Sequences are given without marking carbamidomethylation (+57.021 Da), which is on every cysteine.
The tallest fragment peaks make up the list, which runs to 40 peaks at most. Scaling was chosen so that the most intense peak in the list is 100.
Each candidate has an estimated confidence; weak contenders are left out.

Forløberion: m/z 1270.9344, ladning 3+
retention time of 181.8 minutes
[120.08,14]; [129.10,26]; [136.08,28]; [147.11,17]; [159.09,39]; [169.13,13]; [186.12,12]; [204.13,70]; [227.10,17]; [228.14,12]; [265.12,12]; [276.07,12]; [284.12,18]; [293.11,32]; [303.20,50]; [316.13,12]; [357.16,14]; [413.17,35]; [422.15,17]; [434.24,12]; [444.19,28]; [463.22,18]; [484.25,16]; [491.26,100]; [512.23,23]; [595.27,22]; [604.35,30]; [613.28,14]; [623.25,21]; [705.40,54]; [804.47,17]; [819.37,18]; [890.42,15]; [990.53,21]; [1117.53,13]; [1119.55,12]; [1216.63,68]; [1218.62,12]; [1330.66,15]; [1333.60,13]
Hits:
- FSLDCPVANLSEWEQVIYEEANPEGEVTIGMVGK (99%)
PTMs: only the fixed ones | Formula: C168H256N40O57S2 | Calculated mass: 3809.7804 Da | Intensity explained: 91% | Backbone bonds with an ion: 17 of 33 | Organism: Proteus mirabilis | Observed mass: 3809.781 Da | Residues the ladder does not order: F1-D4, P6-V7, N9-L10, S11-E12, W13-A21, P23-E24, G25-E26
Ions assigned:
[120.08,14] immonium F; [129.10,26] y1-H2O; [136.08,28] immonium Y; [147.11,17] y1; [159.09,39] immonium W; [169.13,13] ?; [186.12,12] y2-H2O; [204.13,70] y2; [227.10,17] PE internal; [228.14,12] NL internal; [265.12,12] YE-CO internal; [276.07,12] DC internal; [284.12,18] PEG internal; [293.11,32] YE internal; [303.20,50] y3; [316.13,12] EW internal; [357.16,14] CPV internal; [413.17,35] PEGE internal; [422.15,17] YEE internal; [434.24,12] y4; [444.19,28] WEQ internal; [463.22,18] b4; [484.25,16] ?; [491.26,100] y5; [512.23,23] PEGEV internal; [595.27,22] ?; [604.35,30] y6; [613.28,14] ?; [623.25,21] b5; [705.40,54] y7; [804.47,17] y8; [819.37,18] b7; [890.42,15] b8; [990.53,21] y10; [1117.53,13] b10; [1119.55,12] ?; [1216.63,68] y12; [1218.62,12] ?; [1330.66,15] y13; [1333.60,13] b12

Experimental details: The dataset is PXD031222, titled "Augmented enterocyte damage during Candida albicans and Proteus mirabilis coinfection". Species listed for the study: Candida albicans and Proteus mirabilis HI4320. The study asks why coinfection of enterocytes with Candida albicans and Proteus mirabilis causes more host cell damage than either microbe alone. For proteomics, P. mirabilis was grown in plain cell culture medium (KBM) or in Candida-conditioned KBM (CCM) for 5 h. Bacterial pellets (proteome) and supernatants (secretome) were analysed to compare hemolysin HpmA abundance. Conditions of this sample: strain: HI4320; medium: KBM cell culture medium; treatment: none (unconditioned medium); time: 5 h. Cleavage enzyme: trypsin. Data acquired on Q Exactive HF.